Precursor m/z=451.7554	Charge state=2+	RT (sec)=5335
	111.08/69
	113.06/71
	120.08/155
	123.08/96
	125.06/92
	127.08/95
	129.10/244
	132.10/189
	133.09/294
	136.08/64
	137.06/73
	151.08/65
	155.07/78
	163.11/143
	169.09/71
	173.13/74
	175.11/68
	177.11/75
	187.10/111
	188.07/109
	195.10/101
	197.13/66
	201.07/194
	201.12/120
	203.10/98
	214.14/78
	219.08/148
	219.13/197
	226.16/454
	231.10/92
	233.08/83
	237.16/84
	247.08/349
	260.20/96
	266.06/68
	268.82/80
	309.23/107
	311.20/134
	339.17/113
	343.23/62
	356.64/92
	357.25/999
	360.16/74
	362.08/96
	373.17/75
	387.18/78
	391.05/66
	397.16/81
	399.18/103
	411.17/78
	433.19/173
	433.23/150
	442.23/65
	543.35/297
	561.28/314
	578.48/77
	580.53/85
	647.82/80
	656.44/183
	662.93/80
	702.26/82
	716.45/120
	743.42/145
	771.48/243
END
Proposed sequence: MDISVPKL [almost certain, 99%]
Formula: C40H71N9O12S
Calculated monoisotopic mass: 901.4943 Da
Backbone bonds with an ion: 5 of 7
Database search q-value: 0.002
Source protein: Neuroblast differentiation-associated protein AHNAK (AHNAK, Q09666)
Position in protein: 4537-4544
Organism: Homo sapiens
Observed mass: 901.496 Da
Fragment matches: {"132.10": "y1", "260.20": "y2", "357.25": "y3", "543.35": "y5", "656.44": "y6", "247.08": "b2", "360.16": "b3", "219.08": "a2"}

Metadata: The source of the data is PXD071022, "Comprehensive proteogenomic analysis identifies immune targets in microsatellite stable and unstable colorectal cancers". Biological source: Homo sapiens. Sample details: material: primary tumor tissue (colon); clinical group: colorectal adenocarcinoma; extract: HLA class I peptides (W6/32 immunoprecipitation). Proteolytic digestion was not part of the sample preparation. Measured on Orbitrap Ascend.